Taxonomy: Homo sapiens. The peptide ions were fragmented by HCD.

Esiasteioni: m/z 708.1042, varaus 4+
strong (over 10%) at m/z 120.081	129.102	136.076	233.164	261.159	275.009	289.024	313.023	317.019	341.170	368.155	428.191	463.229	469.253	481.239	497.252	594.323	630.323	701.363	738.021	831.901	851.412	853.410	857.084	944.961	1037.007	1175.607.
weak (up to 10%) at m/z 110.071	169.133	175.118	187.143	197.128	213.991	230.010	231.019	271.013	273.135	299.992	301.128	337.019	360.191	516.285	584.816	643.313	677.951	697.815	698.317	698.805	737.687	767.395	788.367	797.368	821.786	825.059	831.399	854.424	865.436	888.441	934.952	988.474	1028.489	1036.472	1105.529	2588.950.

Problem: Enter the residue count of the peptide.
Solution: Residues: 24.

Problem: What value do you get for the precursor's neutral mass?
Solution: It is 2828.388 Da, since (m/z − 1.00728) × 4 gives that value.

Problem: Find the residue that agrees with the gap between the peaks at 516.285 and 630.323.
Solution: The interval measures 114.038 and matches asparagine (N), residue mass 114.043.

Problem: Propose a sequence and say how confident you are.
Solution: FLPVYHPSPEESRDPTLYANNVQR
Estimated confidence: 99%

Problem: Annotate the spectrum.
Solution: {"immonium H": 110.071, "immonium F": 120.081, "immonium Y": 136.076, "internal-PV-28": 169.133, "y1": 175.118, "internal-PV": 197.128, "a2": 233.164, "b2": 261.159, "internal-YH-28": 273.135, "internal-YH": 301.128, "internal-PVY": 360.191, "internal-PVYH": 497.252, "y4": 516.285, "y5": 630.323, "y6": 701.363, "y13^2": 767.395, "y14^2": 831.901, "y22^3": 857.084, "y16^2": 944.961, "y17^2": 988.474, "y18-17^2": 1028.489, "y18^2": 1037.007, "y19^2": 1105.529, "y10": 1175.607}

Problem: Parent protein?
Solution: Lysophospholipid acyltransferase LPCAT4 (LPCAT4, Q643R3), residues 268 to 291.